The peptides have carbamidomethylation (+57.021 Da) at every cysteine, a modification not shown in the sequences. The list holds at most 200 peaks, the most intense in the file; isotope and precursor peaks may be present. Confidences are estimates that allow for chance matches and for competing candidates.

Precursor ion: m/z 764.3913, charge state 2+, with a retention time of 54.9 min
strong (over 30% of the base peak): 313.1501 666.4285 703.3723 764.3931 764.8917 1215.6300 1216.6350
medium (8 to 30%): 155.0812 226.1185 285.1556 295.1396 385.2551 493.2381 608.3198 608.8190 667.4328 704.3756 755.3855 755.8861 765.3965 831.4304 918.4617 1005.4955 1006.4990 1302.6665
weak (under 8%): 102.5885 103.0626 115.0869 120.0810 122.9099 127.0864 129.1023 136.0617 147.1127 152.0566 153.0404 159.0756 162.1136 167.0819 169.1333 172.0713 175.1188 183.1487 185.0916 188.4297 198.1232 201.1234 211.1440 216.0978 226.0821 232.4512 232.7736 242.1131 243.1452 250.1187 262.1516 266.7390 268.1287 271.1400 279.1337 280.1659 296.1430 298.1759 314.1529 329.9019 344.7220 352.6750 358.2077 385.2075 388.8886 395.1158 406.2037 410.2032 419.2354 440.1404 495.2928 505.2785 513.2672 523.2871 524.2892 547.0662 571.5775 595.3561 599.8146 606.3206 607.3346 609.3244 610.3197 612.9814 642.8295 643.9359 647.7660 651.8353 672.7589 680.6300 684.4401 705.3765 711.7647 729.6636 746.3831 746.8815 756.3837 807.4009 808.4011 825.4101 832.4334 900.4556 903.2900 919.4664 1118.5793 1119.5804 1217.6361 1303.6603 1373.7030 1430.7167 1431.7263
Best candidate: PGASPLSSQPLSGSSR [near certain]
Mods: none
Formula: C63H106N20O24
Theoretical neutral mass: 1526.7689 Da
Precursor error: -0.5 ppm
Intensity explained: 79%
Bond coverage: 14 of 15
Species: Homo sapiens
Neutral mass: 1526.768 Da
Stretches of unproven order: G13-S14
Peak annotations: 127.09 a2, 155.08 b2, 159.08 int. AS, 167.08 int. SP-H2O, 175.12 y1, 183.15 int. PL-CO, 185.09 int. SP, 198.12 a3, 201.12 int. LS, 211.14 int. PL, 216.10 int. SQ, 226.12 b3, 262.15 y2, 280.17 int. SPL-H2O, 285.16 a4, 295.14 b4-H2O, 296.14 b4-H2O isotope, 298.18 int. SPL, 313.15 b4, 314.15 b4 isotope, 385.21 int. SPLS, 406.20 y4, 410.20 b5, 493.24 y5, 495.29 a6, 505.28 b6-H2O, 513.27 int. PLSSQ, 523.29 b6, 524.29 b6 isotope, 606.32 y6, 608.32 y12^2+, 608.82 y12^2+ isotope, 609.32 y12^2+ 2nd isotope, 610.32 b7, 642.83 y13-H2O^2+, 651.84 y13^2+, 703.37 y7, 704.38 y7 isotope, 705.38 y7 2nd isotope, 755.39 precursor-H2O^2+, 755.89 precursor-H2O^2+ isotope, 756.38 precursor-H2O^2+ 2nd isotope, 764.39 precursor^2+, 764.89 precursor^2+ isotope, 765.40 precursor^2+ 2nd isotope, 807.40 b9-H2O, 808.40 b9-H2O isotope, 825.41 b9, 831.43 y8, 832.43 y8 isotope, 900.46 y9-H2O, 918.46 y9, 919.47 y9 isotope, 1005.50 y10, 1006.50 y10 isotope, 1118.58 y11, 1119.58 y11 isotope, 1215.63 y12, 1216.64 y12 isotope, 1217.64 y12 2nd isotope, 1302.67 y13, 1303.66 y13 isotope, 1373.70 y14, 1430.72 y15, 1431.73 y15 isotope

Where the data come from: The sample was obtained from Homo sapiens. Tissue lysis, tryptic digestion, phosphopeptide enrichment, LC-MS/MS on a Q Exactive. Sample details: method: Q Exactive. Acquired with HCD fragmentation.